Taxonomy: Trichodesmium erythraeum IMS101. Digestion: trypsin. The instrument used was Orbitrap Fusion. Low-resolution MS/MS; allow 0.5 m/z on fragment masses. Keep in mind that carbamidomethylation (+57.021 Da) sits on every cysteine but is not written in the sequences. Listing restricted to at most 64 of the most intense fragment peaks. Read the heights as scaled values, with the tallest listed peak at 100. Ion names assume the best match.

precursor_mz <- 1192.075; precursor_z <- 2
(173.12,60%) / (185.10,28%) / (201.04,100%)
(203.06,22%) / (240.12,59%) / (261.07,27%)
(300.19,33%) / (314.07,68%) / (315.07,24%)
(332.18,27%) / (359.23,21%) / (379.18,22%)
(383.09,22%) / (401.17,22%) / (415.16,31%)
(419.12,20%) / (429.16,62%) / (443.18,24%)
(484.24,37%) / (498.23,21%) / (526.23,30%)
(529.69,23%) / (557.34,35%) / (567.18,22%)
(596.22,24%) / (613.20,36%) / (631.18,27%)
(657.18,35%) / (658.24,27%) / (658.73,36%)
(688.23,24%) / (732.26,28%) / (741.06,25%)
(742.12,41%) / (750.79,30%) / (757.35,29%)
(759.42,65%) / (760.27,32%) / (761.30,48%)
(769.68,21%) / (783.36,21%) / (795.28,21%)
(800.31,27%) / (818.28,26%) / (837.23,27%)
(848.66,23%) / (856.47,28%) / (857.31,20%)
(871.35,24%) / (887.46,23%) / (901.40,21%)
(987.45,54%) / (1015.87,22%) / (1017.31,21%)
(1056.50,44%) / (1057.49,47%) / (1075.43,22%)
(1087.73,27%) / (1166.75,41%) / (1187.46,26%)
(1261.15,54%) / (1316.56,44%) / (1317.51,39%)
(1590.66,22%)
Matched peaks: [(201.04, "b2 +SL"), (300.19, "b3 +V"), (429.16, "b4 +E"), (557.34, "b5 +K"), (783.36, "b7 +PE"), (1056.50, "b10 +SSV"), (1187.46, "b11 +M"), (1316.56, "b12 +E"), (658.73, "b12^2"), (173.12, "a2"), (401.17, "a4"), (1317.51, "b12 M+1")]
Match: SLVEKPESSVMEVTSETTETVT
Confidence in the match: highly likely, 90%
Modified residues: none
Elemental formula: C99H167N23O42S
Theoretical neutral mass: 2382.1360 Da
Species: Trichodesmium erythraeum
Residues whose order the peaks leave open: S1-L2, P6-E7, S8-V10, V13-T22